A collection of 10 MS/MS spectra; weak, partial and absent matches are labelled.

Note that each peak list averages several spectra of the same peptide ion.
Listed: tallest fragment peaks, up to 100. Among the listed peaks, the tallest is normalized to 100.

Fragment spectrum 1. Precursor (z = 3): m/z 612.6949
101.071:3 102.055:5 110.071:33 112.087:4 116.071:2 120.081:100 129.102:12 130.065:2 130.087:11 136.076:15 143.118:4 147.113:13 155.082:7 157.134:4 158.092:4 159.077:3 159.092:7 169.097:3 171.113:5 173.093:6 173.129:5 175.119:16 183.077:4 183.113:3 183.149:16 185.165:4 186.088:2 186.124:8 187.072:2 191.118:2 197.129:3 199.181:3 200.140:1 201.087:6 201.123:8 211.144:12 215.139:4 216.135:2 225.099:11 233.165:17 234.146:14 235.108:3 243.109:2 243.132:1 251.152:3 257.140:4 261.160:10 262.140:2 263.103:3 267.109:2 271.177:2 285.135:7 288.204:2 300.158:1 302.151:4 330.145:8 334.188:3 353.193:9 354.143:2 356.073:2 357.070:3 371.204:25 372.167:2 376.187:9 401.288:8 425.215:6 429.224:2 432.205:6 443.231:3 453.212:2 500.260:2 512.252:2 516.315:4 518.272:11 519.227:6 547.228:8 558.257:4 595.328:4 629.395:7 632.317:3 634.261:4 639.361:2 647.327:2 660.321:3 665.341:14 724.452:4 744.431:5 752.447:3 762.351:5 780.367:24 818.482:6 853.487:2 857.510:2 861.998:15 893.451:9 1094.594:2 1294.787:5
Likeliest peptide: ISANRPIINLDLDLLR
Estimated probability: 0.99
Bonds covered: 12 of 15 | From protein: Probable HTH-type transcriptional regulator LrhA (lrhA, P36771) | Taxon: Escherichia coli
Identified fragments:
112.09,imm. R-NH3
158.09,y1-NH3
173.13,a2
175.12,y1
183.11,b2-H2O
201.12,b2
271.18,y2-NH3
288.20,y2
401.29,y3
516.32,y4
629.40,y5
639.36,b6
724.45,a7
744.43,y6
752.45,b7
818.48,y14++
853.49,y15-NH3++
857.51,y7
862.00,y15++
1294.79,y11

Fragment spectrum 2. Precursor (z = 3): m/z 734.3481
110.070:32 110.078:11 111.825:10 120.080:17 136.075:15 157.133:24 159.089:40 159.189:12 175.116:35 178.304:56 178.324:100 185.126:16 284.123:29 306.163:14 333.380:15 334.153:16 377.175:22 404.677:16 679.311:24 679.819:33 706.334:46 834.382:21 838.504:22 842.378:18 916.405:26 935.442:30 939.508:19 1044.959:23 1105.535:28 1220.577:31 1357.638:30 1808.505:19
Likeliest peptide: IAWFYYHDGLTQSEISDR
Estimated probability: 0.99
Bonds covered: 10 of 17 | From protein: Transcriptional regulator LsrR (lsrR, P76141) | Taxon: Escherichia coli
Identified fragments:
110.07,imm. H
120.08,imm. F
136.08,imm. Y
157.13,a2
159.09,imm. W
175.12,y1
185.13,b2
306.16,internal-WF-CO
334.15,internal-WF
377.18,y3
679.31,y12++
679.82,y12++ 13C
706.33,y6
834.38,y7
842.38,y14++
935.44,y8
1105.54,y10
1220.58,y11
1357.64,y12

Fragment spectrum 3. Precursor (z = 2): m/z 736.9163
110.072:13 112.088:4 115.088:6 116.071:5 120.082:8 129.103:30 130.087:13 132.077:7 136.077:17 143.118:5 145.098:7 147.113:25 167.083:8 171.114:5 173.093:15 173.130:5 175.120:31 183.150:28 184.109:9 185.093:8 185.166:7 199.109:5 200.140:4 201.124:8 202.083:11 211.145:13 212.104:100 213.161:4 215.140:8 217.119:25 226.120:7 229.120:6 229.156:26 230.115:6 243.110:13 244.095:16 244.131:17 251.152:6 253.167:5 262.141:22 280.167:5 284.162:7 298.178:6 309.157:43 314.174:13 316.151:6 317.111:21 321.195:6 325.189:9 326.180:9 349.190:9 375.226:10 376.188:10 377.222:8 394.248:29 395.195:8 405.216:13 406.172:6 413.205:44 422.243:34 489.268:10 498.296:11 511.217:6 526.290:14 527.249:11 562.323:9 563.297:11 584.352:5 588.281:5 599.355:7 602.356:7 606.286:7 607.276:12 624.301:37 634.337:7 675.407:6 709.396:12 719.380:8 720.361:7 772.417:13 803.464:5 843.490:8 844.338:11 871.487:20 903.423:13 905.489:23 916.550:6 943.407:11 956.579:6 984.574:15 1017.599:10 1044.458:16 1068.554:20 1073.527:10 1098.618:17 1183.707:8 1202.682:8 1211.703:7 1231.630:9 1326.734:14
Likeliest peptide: IRSQVGMVLNLDK
Estimated probability: 0.99
Bonds covered: 8 of 12
Identified fragments:
112.09,imm. R-NH3
129.10,y1-H2O
130.09,y1-NH3
147.11,y1
244.13,y2-H2O
253.17,b2-NH3
262.14,y2
321.20,b6++
375.23,y3
489.27,y4
584.35,b5
602.36,y5
772.42,b7
843.49,a8
871.49,b8
956.58,a9
984.57,b9
1098.62,b10
1183.71,a11
1211.70,b11
1326.73,b12

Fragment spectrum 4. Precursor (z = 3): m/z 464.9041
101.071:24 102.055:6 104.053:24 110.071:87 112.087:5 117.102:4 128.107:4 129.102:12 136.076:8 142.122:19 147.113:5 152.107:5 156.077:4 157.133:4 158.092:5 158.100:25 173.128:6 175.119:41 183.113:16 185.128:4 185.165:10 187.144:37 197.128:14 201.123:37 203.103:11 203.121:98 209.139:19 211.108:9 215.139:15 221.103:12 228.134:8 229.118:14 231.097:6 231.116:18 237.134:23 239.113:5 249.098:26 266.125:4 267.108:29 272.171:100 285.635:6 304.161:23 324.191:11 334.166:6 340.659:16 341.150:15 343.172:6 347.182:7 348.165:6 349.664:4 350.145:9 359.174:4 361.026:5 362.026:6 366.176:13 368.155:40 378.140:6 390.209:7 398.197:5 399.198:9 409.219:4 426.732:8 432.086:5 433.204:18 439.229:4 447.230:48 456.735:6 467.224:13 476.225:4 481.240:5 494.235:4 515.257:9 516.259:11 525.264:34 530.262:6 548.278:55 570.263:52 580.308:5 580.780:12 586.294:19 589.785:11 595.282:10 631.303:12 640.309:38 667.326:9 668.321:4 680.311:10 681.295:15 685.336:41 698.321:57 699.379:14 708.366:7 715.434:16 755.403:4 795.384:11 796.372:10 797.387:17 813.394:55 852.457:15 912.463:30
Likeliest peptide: ITEHVQHTGSQR
Estimated probability: 0.99
Bonds covered: 10 of 11 | From protein: Glutamate synthase [NADPH] large chain (gltB, P09831) | Taxon: Escherichia coli
Identified fragments:
101.07,imm. Q
102.06,imm. E
110.07,imm. H
112.09,imm. R-NH3
158.09,y1-NH3
175.12,y1
187.14,a2
197.13,b2-H2O
215.14,b2
334.17,y6-H2O++
343.17,y6++
348.17,internal-EHV-H2O
350.15,internal-TEH-H2O
366.18,internal-EHV
368.16,internal-TEH
390.21,y3
398.20,y7-H2O++
447.23,y4
456.74,y8++
467.22,internal-TEHV
481.24,b4
494.24,internal-EHVQ
516.26,y9-H2O++
525.26,y9++
530.26,y5-H2O
548.28,y5
580.31,b5
580.78,y10-H2O++
589.79,y10++
631.30,y11-H2O++
640.31,y11++
667.33,y6-H2O
668.32,y6-H2O 13C
685.34,y6
708.37,b6
795.38,y7-H2O
796.37,y7-NH3
813.39,y7
912.46,y8

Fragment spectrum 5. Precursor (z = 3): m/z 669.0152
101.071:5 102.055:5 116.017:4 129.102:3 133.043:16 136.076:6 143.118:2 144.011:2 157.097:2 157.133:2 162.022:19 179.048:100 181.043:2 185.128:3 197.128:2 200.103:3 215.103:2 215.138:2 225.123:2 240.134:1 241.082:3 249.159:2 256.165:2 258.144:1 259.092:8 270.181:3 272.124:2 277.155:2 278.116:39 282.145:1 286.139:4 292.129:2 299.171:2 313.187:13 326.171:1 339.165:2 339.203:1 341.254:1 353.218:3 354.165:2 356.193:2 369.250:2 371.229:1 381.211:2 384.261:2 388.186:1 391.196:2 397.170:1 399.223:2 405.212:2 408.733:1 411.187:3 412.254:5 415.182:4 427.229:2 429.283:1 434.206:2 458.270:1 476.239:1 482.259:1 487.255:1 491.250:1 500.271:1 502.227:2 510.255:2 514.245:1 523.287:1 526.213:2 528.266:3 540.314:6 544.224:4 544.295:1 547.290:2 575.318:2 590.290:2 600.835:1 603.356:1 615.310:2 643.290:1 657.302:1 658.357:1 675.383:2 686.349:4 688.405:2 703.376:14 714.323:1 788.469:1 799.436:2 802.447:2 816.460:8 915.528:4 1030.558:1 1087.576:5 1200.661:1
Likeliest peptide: IAQVQYLVDGLEEIGVVC[Carbamidomethyl]
Estimated probability: 0.99
Bonds covered: 14 of 17 | From protein: Tryptophanase (tnaA, P0A853) | Taxon: Escherichia coli
Identified fragments:
101.07,imm. Q
102.06,imm. E
129.10,internal-GV-CO
133.04,imm. C(cam)
136.08,imm. Y
157.10,internal-GV
157.13,a2
179.05,y1
185.13,b2
200.10,internal-AQ
215.10,internal-VD
241.08,internal-EE-H2O
249.16,internal-YL-CO
256.17,internal-GVV
259.09,internal-EE
270.18,internal-IGV
272.12,internal-VDG
277.16,internal-YL
278.12,y2
286.14,internal-DGL
292.13,internal-QY
299.17,internal-AQV
313.19,b3
356.19,internal-QVQ
369.25,internal-IGVV
384.26,a4
391.20,internal-VQY
399.22,internal-EIGV
405.21,internal-QYL
412.25,b4
415.18,internal-DGLE
427.23,internal-AQVQ
434.21,y4
491.25,internal-YLVD
523.29,b5-NH3
540.31,b5
547.29,y5
675.38,a6
686.35,b6-NH3
703.38,b6
788.47,a7
799.44,b7-NH3
816.46,b7
915.53,b8
1030.56,b9
1087.58,b10
1200.66,b11

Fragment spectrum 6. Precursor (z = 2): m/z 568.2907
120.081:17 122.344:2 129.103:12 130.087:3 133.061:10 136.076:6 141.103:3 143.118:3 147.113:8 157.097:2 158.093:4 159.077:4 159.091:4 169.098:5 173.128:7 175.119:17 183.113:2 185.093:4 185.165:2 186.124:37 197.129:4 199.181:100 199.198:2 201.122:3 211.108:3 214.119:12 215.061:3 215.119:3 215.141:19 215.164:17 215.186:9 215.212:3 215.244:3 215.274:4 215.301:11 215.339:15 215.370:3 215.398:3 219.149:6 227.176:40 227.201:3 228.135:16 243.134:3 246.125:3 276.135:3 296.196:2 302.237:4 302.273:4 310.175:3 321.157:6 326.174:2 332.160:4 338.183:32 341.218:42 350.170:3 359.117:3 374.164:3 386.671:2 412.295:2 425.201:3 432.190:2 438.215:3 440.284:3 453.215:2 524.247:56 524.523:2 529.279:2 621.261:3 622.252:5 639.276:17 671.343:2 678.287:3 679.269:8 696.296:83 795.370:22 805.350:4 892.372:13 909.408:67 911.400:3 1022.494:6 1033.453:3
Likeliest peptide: IINVGN[Deamidated]GEYR
Estimated probability: 0.99
Bonds covered: 8 of 9 | From protein: Flagellar hook-associated protein 2 (fliD, P24216) | Taxon: Escherichia coli
Identified fragments:
129.10,internal-VG-CO
136.08,imm. Y
157.10,internal-VG
158.09,y1-NH3
175.12,y1
186.12,internal-NV-CO
199.18,a2
214.12,internal-NV
215.12,internal-NV 13C
227.18,b2
228.14,internal-IN
321.16,y2-NH3
338.18,y2
341.22,b3
359.12,internal-GN[Deamidated]GE
412.30,a4
440.28,b4
524.25,y4
621.26,y5-H2O
622.25,y5-NH3
639.28,y5
678.29,y6-H2O
679.27,y6-NH3
696.30,y6
795.37,y7
909.41,y8
1022.49,y9

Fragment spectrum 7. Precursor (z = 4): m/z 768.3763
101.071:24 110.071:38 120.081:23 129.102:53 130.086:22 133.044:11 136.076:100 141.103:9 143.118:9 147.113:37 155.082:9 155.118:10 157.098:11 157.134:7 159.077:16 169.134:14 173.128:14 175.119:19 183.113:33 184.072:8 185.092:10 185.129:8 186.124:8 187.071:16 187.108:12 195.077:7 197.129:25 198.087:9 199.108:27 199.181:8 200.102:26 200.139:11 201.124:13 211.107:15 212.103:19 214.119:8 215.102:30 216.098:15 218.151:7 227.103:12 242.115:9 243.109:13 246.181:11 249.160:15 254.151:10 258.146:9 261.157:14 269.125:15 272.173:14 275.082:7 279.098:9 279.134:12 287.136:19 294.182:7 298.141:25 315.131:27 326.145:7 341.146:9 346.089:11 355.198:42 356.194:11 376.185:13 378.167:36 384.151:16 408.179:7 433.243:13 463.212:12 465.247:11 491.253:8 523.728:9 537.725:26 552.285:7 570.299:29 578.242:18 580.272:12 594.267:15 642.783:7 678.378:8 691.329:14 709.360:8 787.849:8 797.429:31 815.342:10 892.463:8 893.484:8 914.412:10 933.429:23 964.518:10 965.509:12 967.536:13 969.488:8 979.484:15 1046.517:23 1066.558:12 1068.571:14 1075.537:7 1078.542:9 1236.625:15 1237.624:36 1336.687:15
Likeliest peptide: INPEAN[Deamidated]HEHVC[Carbamidomethyl]LLGC[Carbamidomethyl]GVTTGIGAVHNTAK
Estimated probability: 0.55
Alternative assignments: IN[Deamidated]PEANHEHVC[Carbamidomethyl]LLGC[Carbamidomethyl]GVTTGIGAVHNTAK 0.35
From protein: S-(hydroxymethyl)glutathione dehydrogenase (frmA, P25437) | Taxon: Escherichia coli
Identified fragments (top candidate):
110.07,imm. H
129.10,y1-H2O
130.09,y1-NH3
133.04,imm. C(cam)
147.11,y1
200.14,a2
201.12,y2-NH3
211.11,b2-NH3
218.15,y2
433.24,y4
552.29,y5-H2O
570.30,y5
642.78,b11-H2O++
797.43,y8
893.48,y9-NH3
967.54,y10

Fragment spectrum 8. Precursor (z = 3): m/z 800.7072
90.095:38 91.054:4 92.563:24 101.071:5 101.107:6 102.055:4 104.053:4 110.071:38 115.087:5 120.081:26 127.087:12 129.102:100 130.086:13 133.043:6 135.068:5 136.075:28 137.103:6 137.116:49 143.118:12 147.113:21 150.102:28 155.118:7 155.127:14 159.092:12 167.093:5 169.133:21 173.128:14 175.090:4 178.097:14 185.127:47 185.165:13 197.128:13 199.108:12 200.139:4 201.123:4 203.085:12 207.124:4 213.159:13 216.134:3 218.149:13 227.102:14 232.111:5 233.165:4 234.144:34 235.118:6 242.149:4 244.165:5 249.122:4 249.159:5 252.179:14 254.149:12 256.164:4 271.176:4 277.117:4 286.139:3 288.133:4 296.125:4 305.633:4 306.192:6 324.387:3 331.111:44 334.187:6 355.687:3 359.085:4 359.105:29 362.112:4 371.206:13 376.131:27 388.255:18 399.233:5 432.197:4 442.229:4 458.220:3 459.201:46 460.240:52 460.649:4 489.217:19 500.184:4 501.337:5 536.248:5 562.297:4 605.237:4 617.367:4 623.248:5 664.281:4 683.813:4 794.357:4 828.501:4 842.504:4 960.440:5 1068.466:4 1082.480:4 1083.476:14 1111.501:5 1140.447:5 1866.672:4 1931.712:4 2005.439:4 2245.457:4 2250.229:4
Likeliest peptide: KAAAGYSNC[Carbamidomethyl]CKDSGWGQDIGLAK
Estimated probability: 0.90
Bonds covered: 8 of 22 | From protein: Mating pair stabilization protein TraN (traN, P24082) | Taxon: Escherichia coli
Identified fragments:
101.07,imm. Q
101.11,a1
127.09,b3-H2O++
129.10,y1-H2O
130.09,y1-NH3
133.04,imm. C(cam)
136.08,imm. Y
147.11,y1
159.09,imm. W
200.14,b2
201.12,y2-NH3
218.15,y2
254.15,b3-NH3
271.18,b3
388.26,y4
399.23,b5
501.34,y5
562.30,b6
1083.48,b21-NH3++

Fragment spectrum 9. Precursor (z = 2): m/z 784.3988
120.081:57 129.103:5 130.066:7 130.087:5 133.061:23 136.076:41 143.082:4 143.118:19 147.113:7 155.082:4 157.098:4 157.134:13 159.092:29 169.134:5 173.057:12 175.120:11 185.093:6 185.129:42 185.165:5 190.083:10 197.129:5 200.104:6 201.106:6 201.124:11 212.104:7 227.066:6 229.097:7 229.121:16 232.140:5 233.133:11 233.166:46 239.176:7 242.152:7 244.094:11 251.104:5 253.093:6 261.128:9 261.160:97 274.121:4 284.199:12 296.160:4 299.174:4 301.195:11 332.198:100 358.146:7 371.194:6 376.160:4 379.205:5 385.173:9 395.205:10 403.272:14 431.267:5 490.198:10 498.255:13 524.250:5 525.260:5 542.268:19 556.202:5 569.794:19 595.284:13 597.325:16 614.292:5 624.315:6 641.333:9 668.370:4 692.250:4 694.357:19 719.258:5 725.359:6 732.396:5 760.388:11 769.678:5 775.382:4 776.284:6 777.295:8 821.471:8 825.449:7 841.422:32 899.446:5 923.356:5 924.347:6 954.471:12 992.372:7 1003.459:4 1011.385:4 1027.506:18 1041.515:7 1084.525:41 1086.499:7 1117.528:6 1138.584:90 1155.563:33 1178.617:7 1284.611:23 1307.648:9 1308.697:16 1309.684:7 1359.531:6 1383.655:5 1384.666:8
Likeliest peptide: IAVEAGWFVAEYGR
Estimated probability: 0.99
Bonds covered: 12 of 13 | From protein: Cytochrome bd-I ubiquinol oxidase subunit 1 (cydA, P0ABJ9) | Taxon: Escherichia coli
Identified fragments:
120.08,imm. F
136.08,imm. Y
157.13,a2
159.09,imm. W
175.12,y1
185.13,b2
232.14,y2
284.20,b3
371.19,internal-AVEA
395.21,y3
524.25,y4
595.28,y5
694.36,y6
841.42,y7
1027.51,y8
1084.53,y9
1155.56,y10
1284.61,y11
1383.66,y12
1384.67,y12 13C

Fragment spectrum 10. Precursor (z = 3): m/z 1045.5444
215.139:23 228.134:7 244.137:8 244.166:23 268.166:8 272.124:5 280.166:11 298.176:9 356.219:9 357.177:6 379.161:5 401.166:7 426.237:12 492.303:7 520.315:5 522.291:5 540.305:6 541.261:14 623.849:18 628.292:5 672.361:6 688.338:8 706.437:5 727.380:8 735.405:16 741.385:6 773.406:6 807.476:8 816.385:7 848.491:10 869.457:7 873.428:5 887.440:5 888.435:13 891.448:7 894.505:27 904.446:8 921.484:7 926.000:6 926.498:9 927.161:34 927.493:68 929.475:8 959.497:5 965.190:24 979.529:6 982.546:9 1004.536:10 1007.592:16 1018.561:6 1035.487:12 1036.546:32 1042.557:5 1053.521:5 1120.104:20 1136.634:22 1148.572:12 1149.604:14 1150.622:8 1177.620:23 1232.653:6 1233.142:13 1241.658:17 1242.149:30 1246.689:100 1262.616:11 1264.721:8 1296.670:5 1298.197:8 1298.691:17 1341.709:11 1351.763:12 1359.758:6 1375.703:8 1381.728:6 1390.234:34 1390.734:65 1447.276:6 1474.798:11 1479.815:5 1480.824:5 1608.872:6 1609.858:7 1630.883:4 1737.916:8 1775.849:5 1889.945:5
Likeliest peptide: IKN[Deamidated]SVETMMVNLEGVEIPLGMISQYLPK
Estimated probability: 0.99
Bonds covered: 13 of 27
Identified fragments:
244.17,y2
268.17,internal-PLG
357.18,internal-NLE
379.16,internal-SQY
426.24,b4-H2O
520.32,y4
623.85,y11++
672.36,b6
735.41,y6
773.41,b7
848.49,y7
888.44,b16++
904.45,b8
979.53,y8
1035.49,b9
1036.55,y9
1246.69,y11
1296.67,y23++
1359.76,y12
1775.85,b16

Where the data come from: Sample from Escherichia coli. The spectra were recorded with HCD fragmentation.